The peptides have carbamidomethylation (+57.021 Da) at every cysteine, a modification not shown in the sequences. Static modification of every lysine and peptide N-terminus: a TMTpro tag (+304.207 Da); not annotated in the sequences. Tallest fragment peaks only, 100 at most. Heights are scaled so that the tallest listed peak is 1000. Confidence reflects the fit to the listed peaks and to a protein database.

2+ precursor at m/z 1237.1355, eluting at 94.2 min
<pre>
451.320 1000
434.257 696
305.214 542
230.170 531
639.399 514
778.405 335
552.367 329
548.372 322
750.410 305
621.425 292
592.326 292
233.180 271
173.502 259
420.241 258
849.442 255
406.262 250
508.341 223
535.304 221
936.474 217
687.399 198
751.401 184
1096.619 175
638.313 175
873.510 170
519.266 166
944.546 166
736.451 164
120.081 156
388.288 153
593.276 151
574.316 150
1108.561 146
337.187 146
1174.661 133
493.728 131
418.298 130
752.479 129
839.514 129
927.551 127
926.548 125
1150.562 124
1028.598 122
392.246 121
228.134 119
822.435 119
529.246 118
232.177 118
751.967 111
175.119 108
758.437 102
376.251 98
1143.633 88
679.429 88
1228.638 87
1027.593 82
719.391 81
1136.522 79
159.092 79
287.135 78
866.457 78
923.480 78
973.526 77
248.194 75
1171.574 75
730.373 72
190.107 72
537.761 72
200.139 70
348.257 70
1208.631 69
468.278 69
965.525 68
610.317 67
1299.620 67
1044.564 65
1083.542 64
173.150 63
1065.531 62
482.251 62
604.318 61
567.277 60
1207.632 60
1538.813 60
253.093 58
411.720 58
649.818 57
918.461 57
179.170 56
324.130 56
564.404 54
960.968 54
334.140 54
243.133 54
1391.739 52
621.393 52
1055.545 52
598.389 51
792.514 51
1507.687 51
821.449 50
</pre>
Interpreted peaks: y1 +K (451.320) | y2 +T (552.367) | y3 +S (639.399) | y4 +L (752.479) | y5 +S (839.514) | y6 +S (926.548) | y7 +T (1027.593) | y8 +F (1174.661) | b1 +E (434.257) | b2 +T (535.304) | b3 +G (592.326) | b4 +W (778.405) | b5 +A (849.442) | b6 +S (936.474) | b7 +F (1083.542) | b9 +SE (1299.620) | y3-18 (621.393) | b3-18 (574.316) | b6-18 (918.461) | b7-18 (1065.531) | a1 (406.262) | a4 (750.410) | a5 (821.449) | a7 (1055.545) | p-17^2+ (1228.638) | imm F (120.081) | imm W (159.092) | tag ion (305.214) | y6 isotope (927.551)
Match: ETGWASFSEFTSSLSTK (firm)
Calculated mass: 2472.2670 Da | Backbone bonds with an ion: 15 of 16 | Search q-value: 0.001 | Protein: Protein phosphatase 6, regulatory subunit 3 (Ppp6r3, A0ABK0LZ23) | Residues: 717-733 | Taxon: Rattus norvegicus | Precursor neutral mass: 2472.256 Da

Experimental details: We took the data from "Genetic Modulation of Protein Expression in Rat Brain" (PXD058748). Sample origin: Rattus norvegicus. Sample conditions: material: whole brain. The digestion used trypsin. Which instrument and fragmentation? Orbitrap Fusion and HCD.